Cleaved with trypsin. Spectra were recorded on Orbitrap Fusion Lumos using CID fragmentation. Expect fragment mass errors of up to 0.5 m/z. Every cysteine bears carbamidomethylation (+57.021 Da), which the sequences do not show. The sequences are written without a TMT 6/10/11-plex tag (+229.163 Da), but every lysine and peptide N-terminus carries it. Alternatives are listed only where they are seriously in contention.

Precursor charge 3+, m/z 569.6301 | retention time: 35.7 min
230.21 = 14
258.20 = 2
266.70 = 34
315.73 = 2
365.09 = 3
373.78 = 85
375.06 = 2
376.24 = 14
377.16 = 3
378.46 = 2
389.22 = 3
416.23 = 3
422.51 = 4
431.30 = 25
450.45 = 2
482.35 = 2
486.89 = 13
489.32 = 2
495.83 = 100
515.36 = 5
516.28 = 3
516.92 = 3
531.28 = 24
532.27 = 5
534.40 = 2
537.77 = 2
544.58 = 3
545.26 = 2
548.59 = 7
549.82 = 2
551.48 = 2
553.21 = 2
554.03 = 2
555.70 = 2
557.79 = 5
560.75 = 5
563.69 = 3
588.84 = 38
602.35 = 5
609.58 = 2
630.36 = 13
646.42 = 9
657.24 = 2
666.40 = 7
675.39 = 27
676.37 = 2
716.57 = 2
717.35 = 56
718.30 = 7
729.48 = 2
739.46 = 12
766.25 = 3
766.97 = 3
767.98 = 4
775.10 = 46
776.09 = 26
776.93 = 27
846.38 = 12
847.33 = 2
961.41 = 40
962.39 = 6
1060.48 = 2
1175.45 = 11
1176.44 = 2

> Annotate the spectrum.
376.24 (y1 +K); 266.70 (y2²⁺ +R); 373.78 (y4²⁺ +VD); 431.30 (y5²⁺ +D); 495.83 (y6²⁺ +E); 553.21 (y7²⁺ +D); 588.84 (y8²⁺ +A); 646.42 (y9²⁺ +D); 416.23 (b1 +W); 531.28 (b2 +D); 602.35 (b3 +A); 717.35 (b4 +D); 846.38 (b5 +E); 961.41 (b6 +D); 1060.48 (b7 +V); 1175.45 (b8 +D); 666.40 (b9²⁺ +R); 515.36 (y2-NH3); 630.36 (y3-NH3); 486.89 (y6-H2O²⁺); 377.16 (y1 M+1); 718.30 (b4 M+1); 847.33 (b5 M+1); 962.39 (b6 M+1); 1176.44 (b8 M+1)

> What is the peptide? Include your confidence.
WDADEDVDRK (confidence 99%)

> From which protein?
Glucose-induced degradation protein 4 homolog (GID4, Q8IVV7), residues 191 to 200.

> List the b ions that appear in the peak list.
b1, b2, b3, b4, b5, b6, b7, b8 and b9.